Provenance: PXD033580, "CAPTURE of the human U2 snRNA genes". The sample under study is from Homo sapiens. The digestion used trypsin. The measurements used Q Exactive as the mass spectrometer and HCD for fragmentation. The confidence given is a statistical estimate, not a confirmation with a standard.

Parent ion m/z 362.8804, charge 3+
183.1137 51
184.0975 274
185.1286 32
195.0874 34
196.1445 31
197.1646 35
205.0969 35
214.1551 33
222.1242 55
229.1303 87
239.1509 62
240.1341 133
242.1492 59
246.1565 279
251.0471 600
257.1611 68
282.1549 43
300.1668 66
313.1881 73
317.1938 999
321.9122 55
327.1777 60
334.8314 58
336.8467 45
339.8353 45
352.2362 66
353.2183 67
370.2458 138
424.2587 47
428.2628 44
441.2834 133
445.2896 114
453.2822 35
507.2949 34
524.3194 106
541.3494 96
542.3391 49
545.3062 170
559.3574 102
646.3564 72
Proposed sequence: KQLATK[+100.0160]AAR
Probability: 90%
Mods: succinylation on K6; Chemical formula: C46H83N15O15; Precursor error: +0.1 ppm; Explained intensity: 59%; Bond coverage: 6 of 8; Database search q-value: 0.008; Observed mass: 1085.619 Da; Order not fixed by the main ion series: K1-Q2, A8-R9
Fragment matches: int(LA) at 185.1286; int(QL-CO) at 214.1551; y(2)-NH3 at 229.1303; b(2)-H2O at 239.1509; b(2)-NH3 at 240.1341; int(QL) at 242.1492; y(2) at 246.1565; b(2) at 257.1611; y(3)-NH3 at 300.1668; int(QLA) at 313.1881; y(3) at 317.1938; b(3)-H2O at 352.2362; b(3)-NH3 at 353.2183; b(3) at 370.2458; b(4)-NH3 at 424.2587; b(4) at 441.2834; b(5)-H2O at 524.3194; y(4) at 545.3062; y(5) at 646.3564